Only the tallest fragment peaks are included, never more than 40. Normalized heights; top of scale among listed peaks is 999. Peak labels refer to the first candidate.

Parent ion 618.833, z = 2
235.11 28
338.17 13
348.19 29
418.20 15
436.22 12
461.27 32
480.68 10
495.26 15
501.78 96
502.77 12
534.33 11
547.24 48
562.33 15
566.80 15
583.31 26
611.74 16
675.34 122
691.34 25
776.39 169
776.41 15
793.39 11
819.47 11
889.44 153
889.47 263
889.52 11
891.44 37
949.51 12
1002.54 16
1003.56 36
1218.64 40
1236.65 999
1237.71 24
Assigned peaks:
ion	m/z
y4	418.20
y5 +E	547.24
y6 +K	675.34
y6++	338.17
y7 +T	776.39
y8 +L	889.47
y9 +I	1002.54
y9++	501.78
y10++ +Y	583.31
b2 +AY	235.11
b3 +I	348.19
b4 +L	461.27
b5 +T	562.33
b7 +KE	819.47
a5	534.33
parent	1236.65
Best hit: AYILTKEEGGR
Match probability: 0.99
Modified residues: none | Elemental formula: C54H89N15O18 | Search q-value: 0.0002 | Protein match: Elongation factor Tu (tufA, Q99QM0) | Precursor neutral mass: 1235.651 Da | Specificity: one end was not made by the enzyme | Order taken from the database: E8-R11

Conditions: organism=Caulobacter vibrioides NA1000. Experimental condition: strain: NA1000; medium: PYE. Peptides were generated by digestion with trypsin. Note that the instrument was timsTOF Pro.